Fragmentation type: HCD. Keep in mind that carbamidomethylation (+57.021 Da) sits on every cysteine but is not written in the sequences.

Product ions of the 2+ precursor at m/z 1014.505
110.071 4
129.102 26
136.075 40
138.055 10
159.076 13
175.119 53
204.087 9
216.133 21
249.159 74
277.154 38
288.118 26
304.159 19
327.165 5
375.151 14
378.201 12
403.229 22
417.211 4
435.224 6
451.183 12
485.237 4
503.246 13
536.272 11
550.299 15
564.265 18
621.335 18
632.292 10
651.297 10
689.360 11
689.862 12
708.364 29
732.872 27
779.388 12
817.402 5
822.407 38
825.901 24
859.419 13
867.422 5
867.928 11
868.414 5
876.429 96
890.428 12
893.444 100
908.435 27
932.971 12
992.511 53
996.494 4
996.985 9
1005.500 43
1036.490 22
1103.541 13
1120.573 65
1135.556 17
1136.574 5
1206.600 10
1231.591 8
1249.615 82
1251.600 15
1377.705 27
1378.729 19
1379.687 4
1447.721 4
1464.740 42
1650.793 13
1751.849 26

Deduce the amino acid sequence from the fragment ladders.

Converting the precursor at m/z 1014.505 (2+) to neutral mass gives 2026.995 Da.

y series (read from the C-terminus; start 19.018, water plus a proton):
y1 175.119: +156.101 = R
y2 304.159: +129.040 = E
y3 403.229: +99.070 = V
y4 550.299: +147.070 = F
y5 621.335: +71.036 = A
y6 708.364: +87.029 = S
y7 822.407: +114.043 = N
y8 893.444: +71.037 = A
y9 992.511: +99.067 = V
y10 1120.573: +128.062 = Q
y11 1249.615: +129.042 = E
y12 1377.705: +128.090 = K
y13 1464.740: +87.035 = S
y15 1650.793: +186.053 = a gap consistent with A + D, or E + G
y16 1751.849: +101.056 = T
Interval from the last y ion to the full peptide (MH+): 276.15 = a gap consistent with L/I + Y

We read the b series from the N-terminus, starting from a proton (1.007):
b2 277.154: +276.147 = a gap consistent with L/I + Y
b3 378.201: +101.047 = T
b4 435.224: +57.023 = G
b5 564.265: +129.041 = E
b6 651.297: +87.032 = S
b7 779.388: +128.091 = K
b8 908.435: +129.047 = E
b9 1036.490: +128.055 = Q
b10 1135.556: +99.066 = V
b11 1206.600: +71.044 = A

Putting the steps together: (276.147 Da)TGESKEQVANSAFVER. This is not a full sequence.

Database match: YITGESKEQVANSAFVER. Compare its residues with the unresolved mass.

YI accounts for the 276.147 gap (calc. 276.147).
Calculated mass 2026.996 Da; observed 2026.995 Da.

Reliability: 99%
Peak identities:
ion	m/z
imm(Y)	136.075
int. TG	159.076
y1	175.119
int. SK	216.133
a2	249.159
b2	277.154
int. TGE	288.118
y2	304.159
int. TGES	375.151
b3	378.201
y3	403.229
b4-H2O	417.211
b4	435.224
a5	536.272
y4	550.299
b5	564.265
y5	621.335
b6	651.297
y12(2+)	689.360
y12(2+) M+1	689.862
y6	708.364
y13(2+)	732.872
b7	779.388
y7	822.407
y15(2+)	825.901
y16-H2O(2+)	867.422
y16(2+)	876.429
b8-H2O	890.428
y8	893.444
b8	908.435
y17(2+)	932.971
y9	992.511
precursor-H2O(2+)	1005.500
b9	1036.490
y10-NH3	1103.541
y10	1120.573
b10	1135.556
b11	1206.600
y11-H2O	1231.591
y11	1249.615
y12	1377.705
y13-NH3	1447.721
y13	1464.740
y15	1650.793
y16	1751.849